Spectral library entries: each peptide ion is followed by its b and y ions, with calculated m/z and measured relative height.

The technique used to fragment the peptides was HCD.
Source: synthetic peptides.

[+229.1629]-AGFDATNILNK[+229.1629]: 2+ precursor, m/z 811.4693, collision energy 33
peak(301.2073, 28) [b1]
peak(358.2288, 16) [b2]
peak(376.2757, 37) [y1]
peak(490.3187, 44) [y2]
peak(505.2972, 17) [b3]
peak(603.4027, 41) [y3]
peak(620.3242, 100) [b4]
peak(691.3613, 16) [b5]
peak(716.4868, 13) [y4]
peak(792.4089, 14) [b6]
peak(830.5297, 16) [y5]
peak(906.4518, 30) [b7]
peak(931.5774, 15) [y6]
peak(1002.6145, 48) [y7]
peak(1019.5359, 26) [b8]
peak(1117.6415, 10) [y8]
peak(1132.6200, 17) [b9]
peak(1246.6630, 11) [b10]
peak(1264.7098, 12) [y9]
peak(1321.7313, 16) [y10]

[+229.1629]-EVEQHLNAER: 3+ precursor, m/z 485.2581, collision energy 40
peak(175.1190, 93) [y1]
peak(304.1616, 9) [y2]
peak(359.2128, 75) [b1]
peak(370.1959, 18) [y6++]
peak(375.1987, 31) [y3]
peak(426.7243, 26) [b5++]
peak(458.2812, 69) [b2]
peak(483.2663, 4) [b6++]
peak(489.2416, 99) [y4]
peak(540.2878, 5) [b7++]
peak(548.2807, 1) [y9++]
peak(575.8063, 1) [b8++]
peak(587.3238, 100) [b3]
peak(602.3256, 81) [y5]
peak(715.3824, 75) [b4]
peak(739.3846, 14) [y6]
peak(852.4413, 3) [b5]
peak(867.4431, 2) [y7]
peak(996.4857, 1) [y8]

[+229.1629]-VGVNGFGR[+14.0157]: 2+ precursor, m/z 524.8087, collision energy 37
peak(189.1346, 100) [y1]
peak(246.1561, 7) [y2]
peak(329.2386, 47) [b1]
peak(386.2601, 24) [b2]
peak(450.2459, 9) [y4]
peak(485.3285, 30) [b3]
peak(564.2889, 15) [y5]
peak(599.3714, 20) [b4]
peak(656.3929, 53) [b5]
peak(663.3573, 7) [y6]
peak(720.3787, 83) [y7]
peak(803.4613, 30) [b6]
peak(860.4828, 33) [b7]

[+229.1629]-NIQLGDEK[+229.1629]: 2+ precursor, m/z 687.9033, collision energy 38
peak(344.2131, 100) [b1]
peak(376.2757, 72) [y1]
peak(457.2972, 45) [b2]
peak(505.3183, 73) [y2]
peak(585.3558, 68) [b3]
peak(620.3453, 12) [y3]
peak(677.3668, 38) [y4]
peak(698.4398, 18) [b4]
peak(755.4613, 4) [b5]
peak(790.4508, 28) [y5]
peak(870.4882, 25) [b6]
peak(918.5094, 15) [y6]
peak(1031.5934, 9) [y7]